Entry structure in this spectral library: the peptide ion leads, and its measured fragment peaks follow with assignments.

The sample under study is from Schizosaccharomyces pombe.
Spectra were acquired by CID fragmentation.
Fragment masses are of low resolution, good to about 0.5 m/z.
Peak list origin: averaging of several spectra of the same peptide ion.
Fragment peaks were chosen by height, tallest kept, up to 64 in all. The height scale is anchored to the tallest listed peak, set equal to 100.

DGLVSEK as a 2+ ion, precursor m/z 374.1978
```
129.10: 2
130.20: 2
147.00: 4
157.20: 2
158.10: 3
171.10: 4
173.10: 5 <b2>
175.10: 26
176.20: 2
185.20: 2
199.10: 3
240.20: 5
241.20: 3
242.00: 1
257.20: 3
258.20: 11 <a3 or y2-H2O>
260.40: 1
268.00: 5
276.20: 2 <y2>
286.10: 35 <b3>
288.30: 4
293.20: 2
310.50: 1
319.70: 2
321.20: 11
322.20: 1
328.20: 2
329.10: 2
330.50: 2
337.50: 2
338.30: 12
339.30: 12
342.20: 2
345.20: 2
346.40: 2
347.50: 2
350.70: 3
351.80: 3
355.30: 9
356.30: 20
357.30: 7
358.10: 9
360.40: 2
361.80: 3
363.20: 62 <y3>
364.50: 41
365.20: 65 <p-H2O(2+)>
366.30: 4
367.50: 8
385.20: 13 <b4>
390.20: 1
391.30: 2
426.20: 4
444.30: 3
454.30: 2 <b5-H2O>
462.30: 100 <y4>
463.30: 3 <y4 iso1>
521.30: 2
574.50: 3
575.40: 18 <y5>
576.40: 3 <y5 iso1>
577.30: 2
583.20: 2 <b6-H2O>
601.30: 2 <b6>
```
Chance of being right: 99%

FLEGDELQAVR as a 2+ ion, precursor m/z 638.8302
```
233.10: 20 <a2>
261.00: 23 <b2>
274.30: 10 <y2>
345.20: 28 <y3>
390.20: 10 <b3>
413.20: 6
473.30: 32 <y4>
474.30: 5 <y4 iso1>
508.50: 22
509.30: 6
516.30: 7
526.10: 7
542.10: 7
546.70: 19
556.70: 7
562.30: 10 <b5>
565.40: 11 <y10(2+)>
581.10: 8
585.30: 11
586.50: 25 <y5>
587.30: 6
588.40: 8
589.70: 6
594.30: 9
602.80: 8
603.40: 27
608.30: 7
610.00: 6
611.90: 27
612.60: 7
615.20: 6
620.20: 22
621.00: 28
622.00: 6
626.40: 43
628.40: 14
629.60: 62 <p-H2O(2+)>
673.30: 6 <b6-H2O>
691.20: 8 <b6>
715.40: 17 <y6>
716.40: 6 <y6 iso1>
725.20: 6
728.20: 6
735.30: 12
786.30: 6 <b7-H2O>
804.40: 16 <b7>
825.40: 7
830.20: 14 <y7>
834.70: 22
864.30: 11
873.00: 6
887.40: 71 <y8>
888.30: 18 <y8 iso1>
914.40: 12 <b8-H2O>
932.20: 19 <b8>
998.30: 7 <y9-H2O>
999.50: 6
1003.30: 13 <b9>
1016.40: 100 <y9>
1017.50: 28 <y9 iso1>
1092.30: 22
1102.20: 40 <b10>
1103.30: 14 <b10 iso1>
1130.10: 6
```
Chance of being right: 99%

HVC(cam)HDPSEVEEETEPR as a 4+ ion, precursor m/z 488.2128
```
175.90: 3
251.70: 4
272.30: 26 <y2>
288.50: 7
289.20: 5
298.30: 4
314.30: 2
325.10: 32 <b5(2+)>
339.30: 6
362.60: 3
363.30: 2
371.80: 12
380.80: 6
401.10: 18 <y3>
407.10: 3
413.40: 4
427.20: 9
428.70: 11
435.20: 4
436.90: 3
440.60: 10 <b11(3+)>
442.00: 3
443.70: 6
444.50: 4
452.00: 10
453.20: 7
461.30: 4
468.10: 7
470.10: 17
471.10: 12
472.80: 12 <b8-H2O(2+)>
474.90: 11
476.80: 7
477.80: 3
478.80: 20
479.40: 100
481.60: 9 <b8(2+)>
502.30: 18 <y4>
511.30: 2
517.40: 14 <b13(3+)>
522.30: 5
531.40: 36 <b9(2+)>
541.30: 3
545.30: 2
554.50: 41
560.90: 4
596.00: 58 <b10(2+)>
596.80: 7
601.80: 4
613.40: 12 <y5-H2O>
615.00: 5
631.30: 6
642.30: 9 <y11-H2O(2+)>
643.10: 10
646.60: 4
651.90: 4
660.50: 22 <b11(2+)>
674.50: 3
687.00: 5
724.80: 7 <b12(2+)>
742.50: 10 <y6-H2O>
766.70: 4
805.30: 3
871.50: 2 <y7-H2O>
```
Chance of being right: 99%

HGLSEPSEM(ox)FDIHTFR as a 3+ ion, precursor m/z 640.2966
```
290.20: 5 <b3-H2O>
308.20: 4 <b3>
328.30: 6
337.40: 5
423.10: 9
480.30: 4
483.70: 5
524.30: 18 <b5>
525.40: 4 <b5 iso1>
541.90: 8 <y8(2+)>
559.50: 6
560.30: 18 <y4>
561.40: 5 <y4 iso1>
564.40: 6
573.30: 7
583.70: 4
587.10: 7
588.40: 7
597.50: 5
603.60: 6
605.00: 37
606.40: 7 <y9(2+)>
607.60: 9
609.10: 5
610.10: 7
613.50: 35
614.20: 13
619.30: 93
622.50: 26
623.10: 7
625.00: 8
627.00: 8
628.60: 19
631.00: 100
631.90: 18
666.50: 10
673.50: 7 <y5>
680.50: 4
689.30: 5
690.20: 10
698.50: 24 <y11(2+)>
699.40: 6
740.50: 4
743.40: 7
749.60: 6
774.80: 4
782.30: 5
788.50: 12 <y6>
790.80: 6
797.40: 7
806.10: 9
807.10: 10
820.50: 7
831.40: 7
837.50: 7 <b8>
853.70: 9
859.70: 6
863.10: 13 <y14(2+)>
863.90: 5
891.30: 14 <y15(2+)>
892.10: 13
935.50: 9 <y7>
984.40: 4 <b9>
1246.50: 7 <b11>
```
Chance of being right: 99%

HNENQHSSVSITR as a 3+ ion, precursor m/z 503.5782
```
175.20: 7
244.20: 5
252.10: 6 <b2>
254.20: 4
258.30: 4
281.10: 40
298.70: 5
353.30: 3
358.30: 9
363.50: 9
366.90: 19
370.70: 22
373.00: 3
380.60: 15 <b6(2+)>
381.30: 5
388.30: 8
398.30: 3
401.70: 6
414.40: 6
415.40: 9
424.30: 24 <b7(2+)>
426.20: 3
434.90: 7
441.50: 4
443.10: 5
449.90: 10
451.20: 4
453.90: 4
458.80: 11 <b8-H2O(2+)>
467.40: 9
468.20: 8
470.40: 4
472.40: 3
476.30: 14 <y4>
477.30: 6 <y4 iso1>
481.40: 10
482.80: 4
485.20: 59
486.30: 38
488.90: 5
490.10: 5
491.90: 100
494.10: 44
494.80: 35
495.50: 6
497.60: 25 <p-H2O(3+)>
551.90: 4
556.00: 6
564.80: 3 <y10(2+)>
575.40: 7 <y5>
611.20: 7
620.50: 11
623.20: 18 <b5>
624.20: 5 <b5 iso1>
629.30: 6 <y11(2+)>
658.90: 3
662.30: 26 <y6>
663.40: 6 <y6 iso1>
668.90: 10
677.60: 41
678.50: 4
686.60: 30 <y12(2+)>
749.30: 28 <y7>
750.50: 9
```
Chance of being right: 99%

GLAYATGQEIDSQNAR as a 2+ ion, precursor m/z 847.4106
```
261.30: 6
360.20: 30 <y3>
488.50: 18 <y4>
567.30: 13
574.40: 14
575.30: 37 <y5>
614.20: 13
690.40: 64 <y6>
691.50: 10 <y6 iso1>
703.50: 11
718.50: 17
726.80: 79 <y13(2+)>
734.40: 18 <a8>
744.60: 31
747.80: 13
754.00: 24
756.00: 22
760.90: 19
775.30: 9
782.90: 31
787.60: 9
793.50: 9
795.20: 19
799.10: 10
803.40: 42 <y7>
804.50: 7 <y7 iso1>
805.70: 19
811.60: 9
812.20: 12
815.90: 10
821.50: 12
829.20: 100
830.60: 9
838.00: 33 <p-H2O(2+)>
873.40: 19 <b9-H2O>
932.60: 34 <y8>
933.60: 11 <y8 iso1>
948.50: 9
986.40: 18 <b10-H2O>
1004.20: 24
1060.60: 25 <y9>
1117.40: 19 <y10>
1189.40: 7 <b12-NH3>
1218.60: 74 <y11>
1219.70: 19 <y11 iso1>
1289.60: 22 <y12>
1300.50: 15
1316.50: 11 <b13-H2O>
1405.60: 7
1449.70: 8
1502.60: 27 <b15-NH3>
```
Chance of being right: 99%